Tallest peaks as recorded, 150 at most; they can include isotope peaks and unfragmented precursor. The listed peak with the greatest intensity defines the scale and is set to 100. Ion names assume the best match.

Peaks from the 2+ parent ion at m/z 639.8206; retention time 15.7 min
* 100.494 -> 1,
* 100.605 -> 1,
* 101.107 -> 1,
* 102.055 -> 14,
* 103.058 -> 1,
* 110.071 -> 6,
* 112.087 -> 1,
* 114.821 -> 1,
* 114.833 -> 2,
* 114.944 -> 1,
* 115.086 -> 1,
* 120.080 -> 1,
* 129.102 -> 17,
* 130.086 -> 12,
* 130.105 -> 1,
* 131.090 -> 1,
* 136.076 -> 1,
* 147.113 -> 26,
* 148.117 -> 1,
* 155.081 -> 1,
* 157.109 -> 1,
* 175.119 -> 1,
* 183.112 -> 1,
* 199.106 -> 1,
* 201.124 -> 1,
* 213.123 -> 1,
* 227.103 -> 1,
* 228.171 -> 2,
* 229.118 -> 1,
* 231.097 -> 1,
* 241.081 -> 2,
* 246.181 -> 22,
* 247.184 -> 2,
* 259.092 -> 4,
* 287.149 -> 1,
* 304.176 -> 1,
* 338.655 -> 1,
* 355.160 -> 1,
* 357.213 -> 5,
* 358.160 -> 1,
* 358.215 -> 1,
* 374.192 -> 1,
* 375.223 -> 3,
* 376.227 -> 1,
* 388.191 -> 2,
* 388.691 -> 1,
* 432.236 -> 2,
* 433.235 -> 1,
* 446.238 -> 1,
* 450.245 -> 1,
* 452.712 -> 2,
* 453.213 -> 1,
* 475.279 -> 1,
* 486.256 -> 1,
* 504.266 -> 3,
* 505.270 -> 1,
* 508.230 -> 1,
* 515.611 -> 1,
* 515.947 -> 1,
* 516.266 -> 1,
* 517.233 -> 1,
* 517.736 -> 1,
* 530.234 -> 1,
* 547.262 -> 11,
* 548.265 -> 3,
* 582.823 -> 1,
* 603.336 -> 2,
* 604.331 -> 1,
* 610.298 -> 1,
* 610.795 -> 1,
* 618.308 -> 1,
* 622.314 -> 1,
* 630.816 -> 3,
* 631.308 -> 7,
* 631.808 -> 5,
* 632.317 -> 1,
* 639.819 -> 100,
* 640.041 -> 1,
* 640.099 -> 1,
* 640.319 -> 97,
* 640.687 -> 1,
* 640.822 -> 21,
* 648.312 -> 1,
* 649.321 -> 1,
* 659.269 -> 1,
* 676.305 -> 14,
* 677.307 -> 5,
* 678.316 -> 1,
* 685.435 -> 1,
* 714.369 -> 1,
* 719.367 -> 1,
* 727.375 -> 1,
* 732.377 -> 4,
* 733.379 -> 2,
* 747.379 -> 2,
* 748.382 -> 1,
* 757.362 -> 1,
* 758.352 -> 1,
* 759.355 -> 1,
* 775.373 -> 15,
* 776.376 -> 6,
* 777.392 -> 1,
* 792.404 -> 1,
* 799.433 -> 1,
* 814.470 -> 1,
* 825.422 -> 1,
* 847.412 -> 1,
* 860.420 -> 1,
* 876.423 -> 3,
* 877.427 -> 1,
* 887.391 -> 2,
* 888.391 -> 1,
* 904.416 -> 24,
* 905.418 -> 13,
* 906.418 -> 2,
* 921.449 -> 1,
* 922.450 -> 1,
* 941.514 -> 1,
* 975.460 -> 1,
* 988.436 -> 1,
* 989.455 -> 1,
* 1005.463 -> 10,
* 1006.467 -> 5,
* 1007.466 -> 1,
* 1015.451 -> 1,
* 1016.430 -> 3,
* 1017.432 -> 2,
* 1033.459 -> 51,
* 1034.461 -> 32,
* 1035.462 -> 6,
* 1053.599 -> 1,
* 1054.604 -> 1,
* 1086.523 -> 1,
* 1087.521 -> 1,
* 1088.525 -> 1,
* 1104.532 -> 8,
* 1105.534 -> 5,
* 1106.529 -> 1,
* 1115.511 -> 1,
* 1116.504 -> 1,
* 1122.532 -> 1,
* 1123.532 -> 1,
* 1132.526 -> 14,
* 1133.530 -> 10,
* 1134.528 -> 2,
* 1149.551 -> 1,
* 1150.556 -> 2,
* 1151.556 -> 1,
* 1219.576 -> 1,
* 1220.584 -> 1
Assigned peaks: y1 +K (147.113), y2 +V (246.181), y3 +E (375.223), y4 +E (504.266), y5 +V (603.336), y6 +E (732.377), y7 +D (847.412), y8 +Q (975.460), y9 +F (1122.532), b2 +RF (304.176), b3 +Q (432.236), b4 +D (547.262), b5 +E (676.305), b5++ (338.655), b6 +V (775.373), b6++ (388.191), b7 +E (904.416), b7++ (452.712), b8 +E (1033.459), b8++ (517.233), b9 +V (1132.526), y1-H2O (129.102), y1-NH3 (130.086), y2-H2O (228.171), y3-H2O (357.213), y4-H2O (486.256), y6-H2O (714.369), b2-NH3 (287.149), b4-NH3 (530.234), b6-H2O (757.362), b6-NH3 (758.352), b7-NH3 (887.391), b8-H2O (1015.451), b8-NH3 (1016.430), b8-H2O++ (508.230), a5 (648.312), a6 (747.379), a7 (876.423), a8 (1005.463), a9 (1104.532), p-H2O++ (630.816), p-NH3++ (631.308), p++ (639.819), internal EV-CO (201.124), internal EV (229.118), internal EE-CO (231.097), internal EE-H2O (241.081), internal EE (259.092), internal EVE (358.160), immonium K (101.107), immonium E (102.055), immonium R-NH3 (112.087), immonium F (120.080), immonium E iso1 (103.058), y1-H2O iso1 (130.105), y1-NH3 iso1 (131.090), y1 iso1 (148.117), y2 iso1 (247.184), y3-H2O iso1 (358.215), y3 iso1 (376.227), b6++ iso1 (388.691), b3 iso1 (433.235), b7++ iso1 (453.213), y4 iso1 (505.270), b8++ iso1 (517.736), b4 iso1 (548.265), p-NH3++ iso1 (631.808), p++ iso1 (640.319), p++ iso2 (640.822), a5 iso1 (649.321), b5 iso1 (677.307), b5 iso2 (678.316), y6 iso1 (733.379), a6 iso1 (748.382), b6-NH3 iso1 (759.355), b6 iso1 (776.376), a7 iso1 (877.427), b7-NH3 iso1 (888.391), b7 iso1 (905.418), b7 iso2 (906.418), a8 iso1 (1006.467), a8 iso2 (1007.466), b8-NH3 iso1 (1017.432), b8 iso1 (1034.461), b8 iso2 (1035.462), a9 iso1 (1105.534), a9 iso2 (1106.529), y9 iso1 (1123.532), b9 iso1 (1133.530), b9 iso2 (1134.528)
Sequences that fit:
#1 RFQDEVEEVK - very high
PTMs: none; Chemical formula: C55H87N15O20; Backbone bonds with an ion: 9 of 9; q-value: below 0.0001; Source protein: Translation initiation factor IF-2 (infB, B2UQQ3); Location: 641-650; Measured neutral mass: 1277.627 Da; Order taken from the database: none

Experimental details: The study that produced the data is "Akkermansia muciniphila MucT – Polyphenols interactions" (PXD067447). The material is from Akkermansia muciniphila ATCC BAA-835. Sample details: strain: MucT (ATCC BAA-835); material: cells; medium: basal medium; treatment: vehicle control; time: 21 h. The digest was prepared with trypsin. Fragmentation was carried out by HCD, with Orbitrap Exploris 480 as the instrument.